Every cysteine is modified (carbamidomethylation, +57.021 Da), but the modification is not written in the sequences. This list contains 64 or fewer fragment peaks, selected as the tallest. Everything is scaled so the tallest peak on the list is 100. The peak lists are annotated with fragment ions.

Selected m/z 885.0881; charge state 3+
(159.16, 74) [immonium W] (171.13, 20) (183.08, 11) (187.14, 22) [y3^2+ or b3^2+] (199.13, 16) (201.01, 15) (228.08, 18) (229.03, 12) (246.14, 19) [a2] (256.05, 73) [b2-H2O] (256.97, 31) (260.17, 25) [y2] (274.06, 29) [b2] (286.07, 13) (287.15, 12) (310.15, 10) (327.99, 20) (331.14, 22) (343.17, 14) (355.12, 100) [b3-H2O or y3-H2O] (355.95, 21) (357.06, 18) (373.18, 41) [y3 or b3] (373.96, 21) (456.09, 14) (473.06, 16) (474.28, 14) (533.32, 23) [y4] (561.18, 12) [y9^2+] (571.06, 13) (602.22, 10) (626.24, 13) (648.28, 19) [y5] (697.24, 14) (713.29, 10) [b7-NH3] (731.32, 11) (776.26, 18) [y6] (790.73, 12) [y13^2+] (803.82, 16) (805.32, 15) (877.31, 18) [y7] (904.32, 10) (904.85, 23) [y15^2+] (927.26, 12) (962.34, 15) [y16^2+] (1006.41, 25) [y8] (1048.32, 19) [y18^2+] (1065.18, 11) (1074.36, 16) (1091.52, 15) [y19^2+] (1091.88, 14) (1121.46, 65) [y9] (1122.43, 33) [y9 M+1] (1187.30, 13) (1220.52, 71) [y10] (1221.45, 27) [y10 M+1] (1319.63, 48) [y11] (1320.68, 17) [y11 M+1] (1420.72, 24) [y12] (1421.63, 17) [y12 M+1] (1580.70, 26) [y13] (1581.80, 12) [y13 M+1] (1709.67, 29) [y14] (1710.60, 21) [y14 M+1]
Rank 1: WSVVSNGDVECTVVDETKDCIIK
Match probability: 99%
Modifications: only the fixed ones | Formula: C112H181N29O41S2 | Theoretical neutral mass: 2652.2411 Da | Error: +0.5 ppm | Backbone bonds with an ion: 17 of 22 | Order not shown by the fragments: W1-S2, N6-G7, C20-I21, I22-K23

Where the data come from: Proteins were proteolysed with trypsin. Fragmentation by HCD. The fragment scans are low resolution (about ±0.5 m/z).